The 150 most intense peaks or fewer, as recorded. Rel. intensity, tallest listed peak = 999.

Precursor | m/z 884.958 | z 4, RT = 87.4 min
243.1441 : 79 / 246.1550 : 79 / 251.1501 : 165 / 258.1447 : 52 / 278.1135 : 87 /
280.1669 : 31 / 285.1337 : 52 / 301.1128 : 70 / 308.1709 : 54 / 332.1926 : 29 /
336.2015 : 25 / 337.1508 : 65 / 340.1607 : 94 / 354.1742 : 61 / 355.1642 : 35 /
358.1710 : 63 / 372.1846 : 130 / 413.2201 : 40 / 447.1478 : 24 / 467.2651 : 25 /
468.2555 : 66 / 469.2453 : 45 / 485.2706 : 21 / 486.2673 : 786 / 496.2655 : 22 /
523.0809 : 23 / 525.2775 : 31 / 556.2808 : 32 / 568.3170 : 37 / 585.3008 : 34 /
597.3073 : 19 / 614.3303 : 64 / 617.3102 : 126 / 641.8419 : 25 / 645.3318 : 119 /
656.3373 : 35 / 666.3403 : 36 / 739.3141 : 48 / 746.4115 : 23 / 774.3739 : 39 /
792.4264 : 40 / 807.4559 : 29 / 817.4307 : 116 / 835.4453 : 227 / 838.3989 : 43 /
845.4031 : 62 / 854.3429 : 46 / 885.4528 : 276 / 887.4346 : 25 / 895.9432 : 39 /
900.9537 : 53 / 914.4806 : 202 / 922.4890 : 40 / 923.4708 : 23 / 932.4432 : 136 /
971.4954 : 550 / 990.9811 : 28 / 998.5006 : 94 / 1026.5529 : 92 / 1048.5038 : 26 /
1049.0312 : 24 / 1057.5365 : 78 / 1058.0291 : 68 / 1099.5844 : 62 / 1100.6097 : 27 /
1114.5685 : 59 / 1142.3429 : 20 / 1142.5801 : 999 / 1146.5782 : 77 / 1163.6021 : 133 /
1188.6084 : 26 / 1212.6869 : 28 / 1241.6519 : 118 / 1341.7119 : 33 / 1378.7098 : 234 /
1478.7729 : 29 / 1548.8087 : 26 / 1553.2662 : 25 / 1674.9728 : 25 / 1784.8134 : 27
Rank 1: NKELEELGIHFIGTGVSGGEEGALKGPSIMPGGQK - 90%
Elemental formula: C154H250N42O51S
Calculated mass: 3535.7981 Da
Explained intensity: 42%
Cleavages seen: 14 of 34
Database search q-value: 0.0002
Protein: 6-phosphogluconate dehydrogenase, decarboxylating (gnd, A0A0B6AER6)
Protein positions: 113-147
Precursor neutral mass: 3535.803 Da
Order not fixed by the main ion series: N1-K2, E5-I9, F11-I12, G13-A23, S28-I29, P31-G32, G33-K35
Marked peaks:
332.1926  y3+
486.2673  y5+
617.3102  y6+
817.4307  y8+
914.4806  y9+
971.4954  y10+
1099.5844  y11+
1212.6869  y12+
1057.5365  y23++
243.1441  b2+
372.1846  b3+
485.2706  b4+
1026.5529  b9+
1163.6021  b10+
258.1447  y2-NH3+
469.2453  y5-NH3+
1049.0312  y23-NH3++
354.1742  b3-H2O+
355.1642  b3-NH3+
467.2651  b4-H2O+
1146.5782  b10-NH3+
285.1337  int(HF)
308.1709  int(GIH)
340.1607  int(PGGQ)
1058.0291  y23++ 13C
Likely interfering peptide: LHPLVCTAYNADFDGDQMAVHVPLSAEAQAEAR (4+, m/z 885.67): y2+ 246.1550, b2+ 251.1501, y6+ 645.3318, y7+ 774.3739, b8+ 835.4453, y9+ 932.4432, y11+ 1142.5801, y12+ 1241.6519, y13+ 1378.7098, y15+ 1548.8087

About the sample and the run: The sample was prepared from Priestia megaterium NBRC 15308 = ATCC 14581. Sample details: strain: NBRC 15308 (ATCC 14581). The digest was prepared with trypsin. Which instrument? Q Exactive.